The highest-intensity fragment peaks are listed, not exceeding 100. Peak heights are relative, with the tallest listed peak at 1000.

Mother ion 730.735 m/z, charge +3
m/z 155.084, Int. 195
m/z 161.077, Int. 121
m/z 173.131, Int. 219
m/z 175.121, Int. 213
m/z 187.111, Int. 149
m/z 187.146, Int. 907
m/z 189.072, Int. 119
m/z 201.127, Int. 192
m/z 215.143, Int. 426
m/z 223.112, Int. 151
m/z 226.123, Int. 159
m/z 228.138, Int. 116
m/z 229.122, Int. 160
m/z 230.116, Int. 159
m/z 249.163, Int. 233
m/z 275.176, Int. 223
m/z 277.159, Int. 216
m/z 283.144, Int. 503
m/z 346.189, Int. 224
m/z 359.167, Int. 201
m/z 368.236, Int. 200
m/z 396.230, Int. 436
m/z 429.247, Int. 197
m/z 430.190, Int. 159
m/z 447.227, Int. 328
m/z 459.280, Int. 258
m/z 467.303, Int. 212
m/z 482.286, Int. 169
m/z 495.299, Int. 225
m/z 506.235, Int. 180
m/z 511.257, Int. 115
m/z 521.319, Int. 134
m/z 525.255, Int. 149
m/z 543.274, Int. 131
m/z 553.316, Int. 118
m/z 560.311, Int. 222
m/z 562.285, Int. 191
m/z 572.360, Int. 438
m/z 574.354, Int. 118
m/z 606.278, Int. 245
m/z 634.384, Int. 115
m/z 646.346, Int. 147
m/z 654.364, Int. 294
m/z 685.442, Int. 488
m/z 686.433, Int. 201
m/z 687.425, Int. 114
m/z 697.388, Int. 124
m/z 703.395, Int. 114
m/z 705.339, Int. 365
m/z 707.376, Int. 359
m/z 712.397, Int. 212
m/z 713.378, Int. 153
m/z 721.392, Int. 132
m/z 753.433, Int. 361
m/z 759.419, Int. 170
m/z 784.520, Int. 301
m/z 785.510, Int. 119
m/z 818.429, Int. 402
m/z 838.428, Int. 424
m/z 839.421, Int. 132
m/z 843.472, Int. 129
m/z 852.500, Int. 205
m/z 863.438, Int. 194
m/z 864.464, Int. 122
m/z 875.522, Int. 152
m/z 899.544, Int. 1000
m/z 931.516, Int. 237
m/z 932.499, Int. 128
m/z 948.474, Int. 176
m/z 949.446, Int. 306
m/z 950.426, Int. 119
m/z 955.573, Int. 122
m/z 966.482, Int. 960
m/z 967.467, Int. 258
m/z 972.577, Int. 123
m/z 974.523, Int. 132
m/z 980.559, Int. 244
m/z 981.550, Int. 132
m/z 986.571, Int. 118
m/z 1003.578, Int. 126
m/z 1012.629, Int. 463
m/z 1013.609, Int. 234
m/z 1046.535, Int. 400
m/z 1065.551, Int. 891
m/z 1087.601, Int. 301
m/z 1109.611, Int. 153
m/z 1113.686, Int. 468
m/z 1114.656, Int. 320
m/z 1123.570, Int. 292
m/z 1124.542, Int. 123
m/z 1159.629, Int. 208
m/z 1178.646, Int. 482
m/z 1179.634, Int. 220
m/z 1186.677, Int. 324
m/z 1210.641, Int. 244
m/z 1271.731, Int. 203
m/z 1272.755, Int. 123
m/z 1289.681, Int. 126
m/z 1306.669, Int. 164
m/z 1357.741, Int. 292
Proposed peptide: TIFTQEIFTEQVVTAHAVR, 99%
PTMs: none | Theoretical neutral mass: 2189.1481 Da | Protein match: Integrator complex subunit 2 (INTS2, Q9H0H0) | Neutral mass: 2189.183 Da
Assigned peaks: 187.15 [a2], 215.14 [b2], 753.43 [y7], 654.36 [y6], 1357.74 [y12], 1210.64 [y11], 980.56 [y9], 277.16 [y5++], 175.12 [y1], 852.50 [y8], 482.29 [y4], 1109.61 [y10], 864.46 [y15++], 553.32 [y5]

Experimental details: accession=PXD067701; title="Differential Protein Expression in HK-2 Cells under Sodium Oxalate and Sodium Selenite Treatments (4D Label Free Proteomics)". The sample was taken from Homo sapiens. Conditions of this sample: strain: HK-2; material: cells. The enzyme used for digestion was trypsin. These are HCD spectra acquired on Q Exactive.